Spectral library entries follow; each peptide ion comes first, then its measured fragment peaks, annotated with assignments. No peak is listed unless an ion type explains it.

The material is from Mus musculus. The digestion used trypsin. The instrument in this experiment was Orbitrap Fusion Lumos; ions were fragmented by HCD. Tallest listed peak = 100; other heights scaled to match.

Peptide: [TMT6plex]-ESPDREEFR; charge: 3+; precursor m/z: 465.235
120.081(31) "immonium F"
158.092(18) "y1-NH3"
175.119(42) "y1"
213.087(6) "internal PD"
230.170(22) "cleaved tag"
305.161(12) "y2-NH3"
322.187(83) "y2"
331.218(15) "a1"
359.213(44) "b1"
360.177(12) "y5-NH3^2+"
368.690(57) "y5^2+"
407.716(14) "b5^2+"
415.194(9) "internal REE"
418.250(19) "a2"
428.234(10) "b2-H2O"
433.219(7) "y3-H2O"
446.245(100) "b2"
451.230(27) "y3"
459.232(5) "precursor-H2O^3+"
472.238(15) "b6^2+"
474.730(8) "y7^2+"
518.246(40) "y8^2+"
536.759(49) "b7^2+"
562.261(17) "y4-H2O"
580.272(38) "y4"
610.292(6) "b8^2+"
658.324(51) "b4"
719.346(20) "y5-NH3"
797.398(8) "b5-NH3"
834.373(18) "y6-NH3"
931.425(18) "y7-NH3"
1018.456(13) "y8-NH3"
Estimated probability: 0.99

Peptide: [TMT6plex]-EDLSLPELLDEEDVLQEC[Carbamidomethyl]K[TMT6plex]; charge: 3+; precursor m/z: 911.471
199.108(7) "internal PE-CO"
217.082(5) "internal DE-CO"
227.102(24) "internal PE"
230.170(20) "cleaved tag"
242.150(4) "internal LQ"
245.077(14) "internal DE"
340.187(14) "internal LPE"
342.203(3) "internal LLD"
356.109(8) "internal DEE-H2O"
359.213(5) "b1"
374.120(4) "internal DEE"
376.276(29) "y1"
388.202(4) "y4-H2O^2+"
453.271(3) "internal LPEL"
474.240(21) "b2"
489.147(6) "internal DEED"
536.307(40) "y2"
568.298(13) "internal PELLD"
587.325(14) "b3"
646.361(4) "a4"
647.334(3) "y3-H2O"
656.345(16) "b4-H2O"
665.349(38) "y3"
674.356(60) "b4"
759.445(17) "a5"
769.430(28) "b5-H2O"
775.396(4) "y4-H2O"
776.383(12) "y4-NH3"
787.440(100) "b5"
793.408(42) "y4"
884.490(3) "b6"
906.492(42) "y5"
985.541(6) "a7"
1005.560(6) "y6"
1013.535(61) "b7"
1098.624(5) "a8"
1120.587(11) "y7"
1126.620(26) "b8"
1239.703(10) "b9"
1249.631(5) "y8"
1354.731(8) "b10"
1493.698(4) "y10"
1494.705(4) "y10 isotope"
Estimated probability: 0.99

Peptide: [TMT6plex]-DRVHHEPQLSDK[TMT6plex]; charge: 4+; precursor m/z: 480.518
198.124(4) "internal PQ-CO"
209.092(6) "internal EP-H2O"
226.119(11) "internal PQ"
227.102(3) "internal EP"
230.170(20) "cleaved tag"
249.098(3) "internal HE-H2O"
251.153(2) "b2^2+"
267.109(3) "internal HE"
292.166(3) "b5^3+"
335.181(14) "b6^3+"
345.197(5) "b1"
367.532(41) "b7^3+"
369.217(20) "b4^2+"
376.276(63) "y1"
410.218(4) "b8^3+"
429.233(4) "b5-NH3^2+"
437.746(61) "b5^2+"
491.303(46) "y2"
493.261(2) "b6-H2O^2+"
493.755(9) "b6-NH3^2+"
501.298(3) "b2"
502.268(100) "b6^2+"
550.794(25) "b7^2+"
560.324(4) "y3-H2O"
572.371(2) "a3"
578.335(87) "y3"
583.340(4) "b3-NH3"
605.818(3) "b8-H2O^2+"
606.314(3) "b8-NH3^2+"
614.823(40) "b8^2+"
673.409(3) "y4-H2O"
691.419(26) "y4"
709.430(4) "a4"
720.399(10) "b4-NH3"
737.425(16) "b4"
802.451(5) "y5-NH3"
874.485(4) "b5"
975.533(3) "a6"
1003.526(8) "b6"
Estimated probability: 0.99